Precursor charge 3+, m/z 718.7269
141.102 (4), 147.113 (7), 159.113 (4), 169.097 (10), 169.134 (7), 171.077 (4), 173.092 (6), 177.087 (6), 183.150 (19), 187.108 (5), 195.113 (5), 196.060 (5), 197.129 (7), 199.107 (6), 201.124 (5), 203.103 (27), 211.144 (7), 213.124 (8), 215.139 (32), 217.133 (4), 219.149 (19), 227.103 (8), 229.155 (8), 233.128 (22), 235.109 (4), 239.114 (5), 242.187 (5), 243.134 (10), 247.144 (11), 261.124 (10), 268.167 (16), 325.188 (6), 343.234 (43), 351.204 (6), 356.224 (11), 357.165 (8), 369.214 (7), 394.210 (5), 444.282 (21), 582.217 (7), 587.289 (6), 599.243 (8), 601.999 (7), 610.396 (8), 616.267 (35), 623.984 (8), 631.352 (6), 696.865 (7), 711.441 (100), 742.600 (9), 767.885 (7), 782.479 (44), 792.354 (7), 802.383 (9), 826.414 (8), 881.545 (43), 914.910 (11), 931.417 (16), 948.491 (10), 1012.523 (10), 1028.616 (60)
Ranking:
1. SDKNGNPLNSVFVAPAVTPVK [firm, 99%]
Modified residues: none | Monoisotopic mass: 2153.1481 Da | Error: +5.0 ppm | Matched intensity: 64% | Backbone bonds with an ion: 10 of 20 | Source protein: Cyclic GMP-AMP phosphodiesterase SMPDL3A (Smpdl3a, P70158) | Position in protein: 300-320
Assignments:
141.102: AP-28 internal
147.113: y1
159.113: SV-28 internal
169.097: AP internal
169.134: PV-28 internal
183.150: PL-28 internal
187.108: SV internal
197.129: PV internal
199.107: TP internal
201.124: VT internal
211.144: PL internal
219.149: VF-28 internal
229.155: y2-17
247.144: VF internal
268.167: VAP internal
325.188: NPL internal
343.234: y3
356.224: y7^2
357.165: b7^2
369.214: PAVT internal
444.282: y4
599.243: b6-17
616.267: b6
711.441: y7
782.479: y8
826.414: b8
881.545: y9
1028.616: y10

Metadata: Data were acquired on peptides that had not been treated with a protease. Acquisition instrument: Q Exactive.